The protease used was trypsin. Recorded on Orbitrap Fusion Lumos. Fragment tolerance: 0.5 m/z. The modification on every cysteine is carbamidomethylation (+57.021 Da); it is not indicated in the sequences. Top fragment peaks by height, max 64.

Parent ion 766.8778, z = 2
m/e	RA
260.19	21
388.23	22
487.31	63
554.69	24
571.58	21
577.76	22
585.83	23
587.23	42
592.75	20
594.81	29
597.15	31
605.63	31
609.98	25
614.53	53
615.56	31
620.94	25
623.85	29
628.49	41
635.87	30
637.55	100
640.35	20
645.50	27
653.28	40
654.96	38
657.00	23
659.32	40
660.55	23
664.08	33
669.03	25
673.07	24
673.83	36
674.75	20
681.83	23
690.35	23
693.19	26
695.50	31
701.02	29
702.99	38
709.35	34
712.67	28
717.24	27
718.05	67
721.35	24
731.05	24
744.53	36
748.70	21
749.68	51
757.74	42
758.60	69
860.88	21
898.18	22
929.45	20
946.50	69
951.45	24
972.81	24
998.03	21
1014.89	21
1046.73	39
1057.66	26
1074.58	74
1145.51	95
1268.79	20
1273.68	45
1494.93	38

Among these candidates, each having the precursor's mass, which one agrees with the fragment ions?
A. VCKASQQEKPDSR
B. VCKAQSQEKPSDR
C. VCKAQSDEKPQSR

Answer C: VCKAQSDEKPQSR.

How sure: 0.99
Identified fragments: 487.31 y4, 744.53 y6, 946.50 y8, 1074.58 y9, 1145.51 y10, 1273.68 y11, 637.55 y11 2+, 717.24 y12 2+, 260.19 b2, 388.23 b3, 587.23 b5, 1046.73 b9, 929.45 y8-NH3, 757.74 prec-H2O 2+